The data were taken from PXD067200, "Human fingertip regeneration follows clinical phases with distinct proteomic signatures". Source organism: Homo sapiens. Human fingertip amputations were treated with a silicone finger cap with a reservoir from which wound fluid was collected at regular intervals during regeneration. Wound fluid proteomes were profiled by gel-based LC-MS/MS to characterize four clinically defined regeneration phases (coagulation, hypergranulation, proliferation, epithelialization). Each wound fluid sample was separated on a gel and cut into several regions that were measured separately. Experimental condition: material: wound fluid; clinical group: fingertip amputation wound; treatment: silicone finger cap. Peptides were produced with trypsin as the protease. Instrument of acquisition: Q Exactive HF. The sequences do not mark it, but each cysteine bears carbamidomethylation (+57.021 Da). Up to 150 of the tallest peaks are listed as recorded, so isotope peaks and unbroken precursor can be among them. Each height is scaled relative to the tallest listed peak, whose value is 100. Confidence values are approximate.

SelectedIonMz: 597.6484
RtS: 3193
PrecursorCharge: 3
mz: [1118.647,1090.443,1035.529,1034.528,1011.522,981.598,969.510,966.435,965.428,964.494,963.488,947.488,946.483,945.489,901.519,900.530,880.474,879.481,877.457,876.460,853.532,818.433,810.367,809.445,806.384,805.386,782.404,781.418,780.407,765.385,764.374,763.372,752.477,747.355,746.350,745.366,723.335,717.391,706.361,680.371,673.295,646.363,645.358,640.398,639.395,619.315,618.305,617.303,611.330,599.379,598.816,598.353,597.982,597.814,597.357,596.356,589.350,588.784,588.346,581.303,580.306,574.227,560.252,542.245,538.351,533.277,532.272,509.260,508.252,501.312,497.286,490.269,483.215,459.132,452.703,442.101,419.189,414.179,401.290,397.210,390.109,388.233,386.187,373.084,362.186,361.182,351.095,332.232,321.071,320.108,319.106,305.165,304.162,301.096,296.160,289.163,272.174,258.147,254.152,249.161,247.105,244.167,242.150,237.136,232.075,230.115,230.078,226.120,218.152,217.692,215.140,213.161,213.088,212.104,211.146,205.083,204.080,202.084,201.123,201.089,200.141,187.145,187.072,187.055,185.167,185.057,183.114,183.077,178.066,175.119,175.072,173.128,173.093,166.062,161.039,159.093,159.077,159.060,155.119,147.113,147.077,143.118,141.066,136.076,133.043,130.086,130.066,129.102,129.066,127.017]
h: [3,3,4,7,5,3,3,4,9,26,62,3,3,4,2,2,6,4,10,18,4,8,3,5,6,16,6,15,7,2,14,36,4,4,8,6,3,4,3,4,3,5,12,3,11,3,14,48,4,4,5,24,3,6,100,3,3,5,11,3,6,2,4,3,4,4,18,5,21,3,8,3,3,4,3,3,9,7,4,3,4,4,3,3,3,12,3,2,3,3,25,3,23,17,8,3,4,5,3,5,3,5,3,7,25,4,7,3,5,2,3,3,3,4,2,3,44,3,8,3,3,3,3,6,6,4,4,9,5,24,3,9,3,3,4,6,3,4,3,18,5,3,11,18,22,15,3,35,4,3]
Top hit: SSDFHVHQTITHLLR, probability 0.90
Modifications: none
Molecular formula: C79H123N25O23
Calculated monoisotopic mass: 1789.9224 Da
Mass error: +0.6 ppm
Share of listed intensity explained: 6%
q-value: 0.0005
Protein match: Polyunsaturated fatty acid 5-lipoxygenase (ALOX5, P09917)
Observed mass: 1789.923 Da
Order not shown by the fragments: D3-H5
Interpreted peaks: a2 (147.077), b2 (175.072), y1 (175.119), y3 (401.290), y4 (538.351), b5 (574.227), y5 (639.395), y5 isotope (640.398), b6 (673.295), y6 (752.477), b7 (810.367), y7 (853.532), y8 (981.598), y9 (1118.647)
Likely also present: DNCCILDER (2+, m/z 597.75): b2 (230.078), y2 (304.162), b3 (390.109), y3 (419.189), y4 (532.272), y5 (645.358), y6 (805.386), y7 (965.428)